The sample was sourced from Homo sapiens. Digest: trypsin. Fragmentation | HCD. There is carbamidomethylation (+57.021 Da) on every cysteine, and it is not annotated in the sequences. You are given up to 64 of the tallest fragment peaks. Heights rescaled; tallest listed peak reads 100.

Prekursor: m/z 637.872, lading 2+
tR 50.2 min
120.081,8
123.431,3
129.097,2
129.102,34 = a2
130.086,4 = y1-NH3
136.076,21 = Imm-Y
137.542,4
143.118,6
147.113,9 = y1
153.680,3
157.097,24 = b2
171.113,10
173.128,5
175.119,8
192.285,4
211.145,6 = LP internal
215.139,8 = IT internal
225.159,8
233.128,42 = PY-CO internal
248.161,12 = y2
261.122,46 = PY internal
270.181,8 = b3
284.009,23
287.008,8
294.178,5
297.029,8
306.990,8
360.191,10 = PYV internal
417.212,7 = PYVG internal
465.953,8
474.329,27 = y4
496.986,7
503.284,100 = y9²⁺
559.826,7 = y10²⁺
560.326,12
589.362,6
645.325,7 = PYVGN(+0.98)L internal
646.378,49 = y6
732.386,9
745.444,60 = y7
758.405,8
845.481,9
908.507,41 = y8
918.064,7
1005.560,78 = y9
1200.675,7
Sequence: GVLPYVGN(+0.98)LITK
Confidence: 99%
PTMs: deamidation on N8
Formula: C60H99N13O17
Cleavages seen: 8 of 11
Protein match: E3 ubiquitin-protein ligase UBR4 (UBR4, Q5T4S7)
Organism: Homo sapiens
Measured neutral mass: 1273.729 Da
Residues the ladder does not order: G1-V2, G7-N8